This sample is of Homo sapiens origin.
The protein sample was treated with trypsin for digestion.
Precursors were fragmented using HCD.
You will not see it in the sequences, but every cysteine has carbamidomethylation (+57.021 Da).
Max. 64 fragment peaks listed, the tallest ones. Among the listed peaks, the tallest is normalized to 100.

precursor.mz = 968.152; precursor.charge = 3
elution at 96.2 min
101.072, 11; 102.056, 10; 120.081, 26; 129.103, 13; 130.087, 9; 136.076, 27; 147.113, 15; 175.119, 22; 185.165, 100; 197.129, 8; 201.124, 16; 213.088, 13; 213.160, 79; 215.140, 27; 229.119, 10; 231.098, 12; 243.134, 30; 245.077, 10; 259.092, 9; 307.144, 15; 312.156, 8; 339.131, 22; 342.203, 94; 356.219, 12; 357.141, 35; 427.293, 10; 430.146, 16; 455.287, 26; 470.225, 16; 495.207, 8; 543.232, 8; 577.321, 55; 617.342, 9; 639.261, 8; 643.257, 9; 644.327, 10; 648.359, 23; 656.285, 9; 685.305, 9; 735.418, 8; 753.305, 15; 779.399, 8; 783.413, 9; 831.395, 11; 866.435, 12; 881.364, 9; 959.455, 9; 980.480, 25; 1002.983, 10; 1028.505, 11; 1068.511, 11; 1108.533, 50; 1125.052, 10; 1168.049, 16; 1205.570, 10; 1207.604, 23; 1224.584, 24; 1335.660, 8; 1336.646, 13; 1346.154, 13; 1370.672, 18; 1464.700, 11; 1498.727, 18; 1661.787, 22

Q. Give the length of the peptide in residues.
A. 25 residues.

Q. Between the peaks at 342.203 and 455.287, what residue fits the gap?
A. Measured gap 113.084 versus residue mass 113.084: a match to leucine or isoleucine (L/I).

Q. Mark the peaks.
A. 175.119: y1 +R; 577.321: y5; 648.359: y6 +A; 779.399: y7 +M; 866.435: y8 +S; 980.480: y9 +N; 1108.533: y10 +Q; 1207.604: y11 +V; 1370.672: y12 +Y; 1498.727: y13 +Q; 1661.787: y14 +Y; 831.395: y14^2; 1002.983: y17^2 +TEI; 1168.049: y20^2 +DSQ; 1224.584: y21^2 +L; 213.160: b2 +VI; 342.203: b3 +E; 455.287: b4 +I; 1336.646: y23-18^2; 185.165: a2; 427.293: a4; 201.124: internal-LD-28; 213.088: internal-TE-18; 215.140: internal-IE-28; 229.119: internal-LD; 231.098: internal-TE; 243.134: internal-IE; 356.219: internal-IEI; 101.072: immonium Q; 102.056: immonium E; 136.076: immonium Y

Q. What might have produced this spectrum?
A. VIEILDSQTEIYQYVQNSMAPHPAR
Match confidence: high
Other possibilities: none in contention

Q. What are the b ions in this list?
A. b2, b3 and b4.

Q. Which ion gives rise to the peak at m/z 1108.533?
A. The peak at m/z 1108.533 belongs to y10, i.e. the last 10 residues (QNSMAPHPAR), charge 1+.

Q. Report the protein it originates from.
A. Rho GTPase-activating protein 7 (DLC1, Q96QB1), residues 1401 to 1425.

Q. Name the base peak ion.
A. The ion observed at m/z 185.165 is a2. It represents the first 2 residues (VI), charge 1+, minus CO.